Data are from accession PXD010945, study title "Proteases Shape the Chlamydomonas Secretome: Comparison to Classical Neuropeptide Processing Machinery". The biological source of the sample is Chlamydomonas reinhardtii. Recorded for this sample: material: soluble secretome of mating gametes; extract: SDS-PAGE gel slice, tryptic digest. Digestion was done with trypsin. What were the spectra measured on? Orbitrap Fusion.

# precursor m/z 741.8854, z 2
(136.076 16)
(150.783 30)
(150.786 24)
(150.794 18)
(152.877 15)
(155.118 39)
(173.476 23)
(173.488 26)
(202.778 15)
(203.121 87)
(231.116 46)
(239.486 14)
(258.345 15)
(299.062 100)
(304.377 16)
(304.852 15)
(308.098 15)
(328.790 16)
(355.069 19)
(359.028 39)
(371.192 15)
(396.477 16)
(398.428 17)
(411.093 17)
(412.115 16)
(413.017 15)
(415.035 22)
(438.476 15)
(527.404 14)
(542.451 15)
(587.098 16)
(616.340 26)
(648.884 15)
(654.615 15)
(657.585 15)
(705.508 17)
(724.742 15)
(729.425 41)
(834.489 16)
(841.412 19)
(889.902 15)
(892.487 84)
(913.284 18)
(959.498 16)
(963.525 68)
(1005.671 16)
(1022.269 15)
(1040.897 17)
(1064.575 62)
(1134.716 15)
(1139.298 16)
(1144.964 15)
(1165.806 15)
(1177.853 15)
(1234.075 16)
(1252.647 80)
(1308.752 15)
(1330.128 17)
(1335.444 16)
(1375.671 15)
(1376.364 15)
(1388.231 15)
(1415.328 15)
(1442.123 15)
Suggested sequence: VMSTTAYLEQLAR (confidence 99%)
Formula: C64H107N17O21S
Theoretical neutral mass: 1481.7548 Da
Mass error: +1.0 ppm
Explained intensity: 34%
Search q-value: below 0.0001
Source protein: TOG domain-containing protein (CHLRE_14g633750v5, A0A2K3CZ10)
Species: Chlamydomonas reinhardtii
Fragment ions:
- 136.076: imm(Y)
- 203.121: a2+
- 231.116: b2+
- 371.192: internal LEQ
- 616.340: y5+
- 729.425: y6+
- 892.487: y7+
- 963.525: y8+
- 1064.575: y9+
- 1252.647: y11+